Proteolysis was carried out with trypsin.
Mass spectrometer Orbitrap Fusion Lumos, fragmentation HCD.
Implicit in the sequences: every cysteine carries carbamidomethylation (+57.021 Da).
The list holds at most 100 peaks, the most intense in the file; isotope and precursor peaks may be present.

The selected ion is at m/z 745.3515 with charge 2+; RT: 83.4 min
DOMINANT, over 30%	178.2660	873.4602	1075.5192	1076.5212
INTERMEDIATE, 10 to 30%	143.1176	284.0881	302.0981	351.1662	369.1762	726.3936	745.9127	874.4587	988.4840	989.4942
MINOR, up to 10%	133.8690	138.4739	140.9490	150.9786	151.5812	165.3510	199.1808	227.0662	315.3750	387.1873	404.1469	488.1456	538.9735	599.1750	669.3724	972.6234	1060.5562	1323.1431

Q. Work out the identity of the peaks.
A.
| m/z | ion |
|---|---|
| 227.0662 | b_2-H2O |
| 284.0881 | b_3-H2O |
| 302.0981 | b_3 |
| 669.3724 | y_5 |
| 726.3936 | y_6 |
| 873.4602 | y_7 |
| 874.4587 | y_7 isotope |
| 988.4840 | y_8 |
| 989.4942 | y_8 isotope |
| 1075.5192 | y_9 |
| 1076.5212 | y_9 isotope |

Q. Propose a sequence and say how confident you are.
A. EDGISDFGSFFLR
ID confidence: secure, 99%

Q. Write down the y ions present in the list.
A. y5, y6, y7, y8 and y9.